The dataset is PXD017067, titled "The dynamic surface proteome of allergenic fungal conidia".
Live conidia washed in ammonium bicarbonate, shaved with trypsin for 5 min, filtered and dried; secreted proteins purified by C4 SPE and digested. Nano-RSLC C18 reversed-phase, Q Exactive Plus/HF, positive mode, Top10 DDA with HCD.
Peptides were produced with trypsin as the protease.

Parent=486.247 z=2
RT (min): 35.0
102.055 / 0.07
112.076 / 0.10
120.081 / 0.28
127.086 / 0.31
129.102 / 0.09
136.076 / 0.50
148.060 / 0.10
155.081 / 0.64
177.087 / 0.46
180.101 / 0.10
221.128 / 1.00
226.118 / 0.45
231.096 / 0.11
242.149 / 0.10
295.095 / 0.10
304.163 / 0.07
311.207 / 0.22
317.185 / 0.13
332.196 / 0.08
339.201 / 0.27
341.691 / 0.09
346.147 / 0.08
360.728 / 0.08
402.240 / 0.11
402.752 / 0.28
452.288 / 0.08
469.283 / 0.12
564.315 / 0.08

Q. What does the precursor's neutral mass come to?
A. 970.479 Da. Working: subtract the proton mass 1.00728 from the m/z, then multiply by 2.

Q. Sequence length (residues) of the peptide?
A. Residue count: 10.

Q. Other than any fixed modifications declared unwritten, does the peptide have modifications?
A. Yes. Modification entry: oxidation on M9.

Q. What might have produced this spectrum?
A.
#1 GPAPGAILM[Oxidation]E	99%

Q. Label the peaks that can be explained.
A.
mz,ion
102.055,immonium E
127.086,a2
148.060,y1
155.081,b2
226.118,b3
231.096,y2-CH4SO
242.149,int. GAI
295.095,y2
339.201,int. PGAI
452.288,int. PGAIL
564.315,b7

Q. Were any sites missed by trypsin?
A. None.